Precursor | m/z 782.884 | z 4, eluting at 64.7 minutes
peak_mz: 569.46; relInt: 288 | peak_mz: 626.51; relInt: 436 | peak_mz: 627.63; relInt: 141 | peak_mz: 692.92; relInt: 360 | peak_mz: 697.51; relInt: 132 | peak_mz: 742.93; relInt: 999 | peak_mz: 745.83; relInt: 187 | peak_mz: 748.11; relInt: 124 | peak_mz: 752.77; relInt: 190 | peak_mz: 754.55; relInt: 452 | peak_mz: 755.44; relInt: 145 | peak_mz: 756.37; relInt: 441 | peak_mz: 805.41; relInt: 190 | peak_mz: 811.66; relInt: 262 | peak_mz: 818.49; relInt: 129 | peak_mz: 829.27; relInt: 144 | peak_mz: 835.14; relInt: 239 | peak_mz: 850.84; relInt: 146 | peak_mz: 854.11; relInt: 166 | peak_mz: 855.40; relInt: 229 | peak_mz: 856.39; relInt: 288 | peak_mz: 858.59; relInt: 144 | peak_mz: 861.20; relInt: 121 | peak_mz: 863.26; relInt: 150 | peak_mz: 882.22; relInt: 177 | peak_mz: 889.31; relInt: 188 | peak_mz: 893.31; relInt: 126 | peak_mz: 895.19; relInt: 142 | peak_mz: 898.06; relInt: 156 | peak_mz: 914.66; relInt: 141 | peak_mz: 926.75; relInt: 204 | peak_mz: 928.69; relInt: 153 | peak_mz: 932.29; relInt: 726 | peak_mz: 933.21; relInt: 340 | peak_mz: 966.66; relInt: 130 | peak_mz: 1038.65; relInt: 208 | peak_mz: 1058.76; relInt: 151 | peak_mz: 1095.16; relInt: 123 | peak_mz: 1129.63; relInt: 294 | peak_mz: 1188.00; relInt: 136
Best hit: MDHFEGPPPNYVNTYPTDLSVGAGPAILR, 90%
Molecular formula: C141H210N36O43S; Theoretical neutral mass: 3127.5073 Da; Backbone bonds with an ion: 8 of 28; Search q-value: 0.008; Measured neutral mass: 3127.507 Da; Residues whose order the peaks leave open: M1-V12, N13-Y15, P16-D18, S20-V21, P25-R29
Peak labels:
mz,ion
569.46,y5
626.51,y6
627.63,y6 iso1
692.92,b12 2+
697.51,y7
754.55,y8
755.44,y8 iso1
882.22,b15 2+
1038.65,b18 2+
1095.16,b19 2+
1129.63,b20-H2O 2+
1188.00,b21 2+

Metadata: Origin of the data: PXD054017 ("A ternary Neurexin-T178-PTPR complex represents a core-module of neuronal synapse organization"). Species in the dataset: Mus musculus and Rattus norvegicus. Sample conditions: material: brain membrane fraction; genotype: NRX3 knockout; treatment: affinity purification with anti-NRX3; method: Orbitrap Elite, CID top10. Cleavage enzyme: trypsin. Fragment ions were generated by CID. The fragment scans are low resolution (about ±0.5 m/z).